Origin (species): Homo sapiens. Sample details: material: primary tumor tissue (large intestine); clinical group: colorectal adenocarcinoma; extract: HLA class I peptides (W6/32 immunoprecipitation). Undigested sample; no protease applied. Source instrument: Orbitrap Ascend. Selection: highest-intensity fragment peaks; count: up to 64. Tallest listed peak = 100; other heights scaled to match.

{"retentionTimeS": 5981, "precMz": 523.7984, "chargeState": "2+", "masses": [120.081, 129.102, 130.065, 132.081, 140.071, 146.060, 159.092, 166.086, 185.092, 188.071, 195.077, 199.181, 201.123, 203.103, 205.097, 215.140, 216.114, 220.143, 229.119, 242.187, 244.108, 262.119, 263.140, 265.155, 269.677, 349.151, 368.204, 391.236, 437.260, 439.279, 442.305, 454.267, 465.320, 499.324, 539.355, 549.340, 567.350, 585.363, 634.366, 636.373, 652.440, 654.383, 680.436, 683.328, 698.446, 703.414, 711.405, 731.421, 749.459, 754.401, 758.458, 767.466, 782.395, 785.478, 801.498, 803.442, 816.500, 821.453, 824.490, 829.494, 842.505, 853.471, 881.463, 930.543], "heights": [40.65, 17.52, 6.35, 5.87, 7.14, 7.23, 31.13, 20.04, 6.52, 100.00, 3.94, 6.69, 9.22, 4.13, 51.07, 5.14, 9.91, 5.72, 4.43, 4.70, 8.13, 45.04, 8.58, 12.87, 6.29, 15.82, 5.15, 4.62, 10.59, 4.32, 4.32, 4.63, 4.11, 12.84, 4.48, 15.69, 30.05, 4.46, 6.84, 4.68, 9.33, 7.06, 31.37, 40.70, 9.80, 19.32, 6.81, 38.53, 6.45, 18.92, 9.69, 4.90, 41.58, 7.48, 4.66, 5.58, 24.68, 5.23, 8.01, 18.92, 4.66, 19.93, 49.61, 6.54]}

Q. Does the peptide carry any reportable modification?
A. Modifications to report: none.

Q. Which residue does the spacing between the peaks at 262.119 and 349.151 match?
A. Here the gap is 87.032, a match for serine (S) with its residue mass of 87.032.

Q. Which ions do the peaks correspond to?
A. y1 (205.097), y2 (262.119), y3 (349.151), y6 (703.414), y7 (816.500), b5 (585.363), b6 (698.446), b7 (785.478), b8 (842.505), y2-H2O (244.108), b4-H2O (454.267), b5-H2O (567.350), b6-H2O (680.436), b7-H2O (767.466), b8-H2O (824.490), a2 (203.103), int KLIS (442.305), immonium W (159.092)

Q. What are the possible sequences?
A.
1) ETLKLISGW [near certain, 99%]

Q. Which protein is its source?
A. Exportin-1 (XPO1, O14980), residues 754 to 762.

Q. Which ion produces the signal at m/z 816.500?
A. Identity of m/z 816.500: y7 - the last 7 residues (LKLISGW), charge 1+.